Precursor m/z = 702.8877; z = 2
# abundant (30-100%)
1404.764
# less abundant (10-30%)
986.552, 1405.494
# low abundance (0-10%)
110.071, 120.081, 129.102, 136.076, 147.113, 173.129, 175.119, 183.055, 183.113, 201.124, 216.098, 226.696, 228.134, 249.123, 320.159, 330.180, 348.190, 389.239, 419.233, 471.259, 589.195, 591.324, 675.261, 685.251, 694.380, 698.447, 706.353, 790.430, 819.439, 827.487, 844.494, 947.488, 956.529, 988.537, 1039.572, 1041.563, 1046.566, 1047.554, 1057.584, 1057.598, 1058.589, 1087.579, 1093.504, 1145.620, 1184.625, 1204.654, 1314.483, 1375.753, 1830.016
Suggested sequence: VTFAPVNVTTEVK
Confidence: very likely, 85%
Alternatives: something unlisted (long shot, 15%)
Mods: none | Explained intensity: 63% | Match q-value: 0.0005 | Observed mass: 1403.761 Da | Cleavage: one end was not made by the enzyme | Order taken from the database: V1-T2, P5-V6, N7-V12
Annotated peaks: 147.113 y1, 790.430 y7, 986.552 y9, 1057.584 y10, 1204.654 y11, 201.124 b2, 348.190 b3, 419.233 b4, 129.102 y1-H2O, 1039.572 y10-H2O, 183.113 b2-H2O, 330.180 b3-H2O, 173.129 a2, 694.380 prec-NH3++, 1404.764 prec, 320.159 int. TFA, 120.081 imm F, 1058.589 y10 iso1

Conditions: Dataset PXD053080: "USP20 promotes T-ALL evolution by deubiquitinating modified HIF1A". Sample species: Homo sapiens. Experimental condition: material: cell lysate immunoprecipitate; genotype: USP20-Flag overexpression; treatment: anti-Flag (USP20-Flag) pull-down. Digest: trypsin. The mass spectrometer used for acquisition was Orbitrap Exploris 480. The software merged each recognised isotope cluster into one peak at charge 1.